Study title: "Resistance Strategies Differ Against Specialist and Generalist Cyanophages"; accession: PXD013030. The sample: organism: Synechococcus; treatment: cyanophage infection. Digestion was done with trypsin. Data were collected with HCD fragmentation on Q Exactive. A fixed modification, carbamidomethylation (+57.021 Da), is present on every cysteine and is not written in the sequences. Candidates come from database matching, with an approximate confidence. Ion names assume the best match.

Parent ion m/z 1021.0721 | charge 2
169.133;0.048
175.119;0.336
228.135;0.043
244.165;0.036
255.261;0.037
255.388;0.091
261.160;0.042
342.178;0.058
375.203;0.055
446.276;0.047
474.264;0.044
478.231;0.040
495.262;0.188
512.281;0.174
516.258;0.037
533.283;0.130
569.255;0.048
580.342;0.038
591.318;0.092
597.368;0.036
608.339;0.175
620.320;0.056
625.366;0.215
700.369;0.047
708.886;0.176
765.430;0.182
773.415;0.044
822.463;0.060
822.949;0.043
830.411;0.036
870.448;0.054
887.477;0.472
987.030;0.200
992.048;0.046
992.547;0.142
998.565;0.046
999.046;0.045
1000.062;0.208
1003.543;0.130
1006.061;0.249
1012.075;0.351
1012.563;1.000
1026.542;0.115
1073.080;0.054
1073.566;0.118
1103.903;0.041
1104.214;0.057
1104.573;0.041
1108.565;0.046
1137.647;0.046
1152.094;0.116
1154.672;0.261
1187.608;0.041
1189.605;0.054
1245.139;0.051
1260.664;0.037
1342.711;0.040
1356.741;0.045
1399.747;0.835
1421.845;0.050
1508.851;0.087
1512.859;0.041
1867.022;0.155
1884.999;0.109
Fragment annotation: y1 175.119 | y4 533.283 | y5 620.320 | y8 887.477 | y12(2+) 708.886 | y13(2+) 765.430 | y14(2+) 822.463 | y17(2+) 992.547 | b5 512.281 | b6 625.366 | b9 998.565 | b10 1154.672 | b13 1421.845 | b14 1508.851 | b17 1867.022 | y4-17 516.258 | y8-17 870.448 | y9-17 1026.542 | y10-17 1189.605 | y12-17 1399.747 | y12-17(2+) 700.369 | y13-17 1512.859 | b5-17 495.262 | b6-17 608.339 | b10-17 1137.647 | a6 597.368 | prec-18(2+) 1012.075 | prec-17(2+) 1012.563 | internal IN 228.135 | internal INN 342.178
Match: GLINNLPLYRPGISPNFR (99%)
Mods: none; Molecular formula: C94H149N27O24; Theoretical neutral mass: 2040.1269 Da; Mass error: +1.4 ppm; Bonds covered: 9 of 17; Order not fixed by the main ion series: L2-N4, P7-Y9, P11-I13, P15-F17